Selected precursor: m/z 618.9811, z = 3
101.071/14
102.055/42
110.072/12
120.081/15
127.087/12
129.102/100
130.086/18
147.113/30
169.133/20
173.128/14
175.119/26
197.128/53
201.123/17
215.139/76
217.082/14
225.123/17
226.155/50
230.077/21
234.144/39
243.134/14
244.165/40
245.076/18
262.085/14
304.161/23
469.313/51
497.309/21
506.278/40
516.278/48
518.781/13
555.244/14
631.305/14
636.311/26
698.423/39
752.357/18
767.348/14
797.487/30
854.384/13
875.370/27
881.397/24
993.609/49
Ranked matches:
  ELNN(deam)TC(cam)EPVVTQPKPK [0.45]
  ELN(deam)NTC(cam)EPVVTQPKPK [0.45]
Too few site-determining ions to place the modification firmly.
Protein: Heat shock protein 105 kDa (HSPH1, Q92598)
Observed mass: 1853.921 Da
Ions assigned, assuming the first: y1-18 (129.102), a2 (215.139), y4 (469.313), y2-18 (226.155), y9 (993.609), a1 (102.055), y2 (244.165), y6 (698.423), y1 (147.113), y7 (797.487), y9^2+ (497.309), y1-17 (130.086), b2-18 (225.123), b5-18 (555.244), b2 (243.134), imm. Q (101.071)

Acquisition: Organism: Homo sapiens. Experimental condition: strain: primary erythroid progenitor (CFU-E) cells; material: whole cell lysate; clinical group: healthy donor; treatment: unstimulated, growth factor deprived; method: label-free LC-MS/MS, Q Exactive. Proteolytic enzyme: trypsin. Acquired with HCD fragmentation.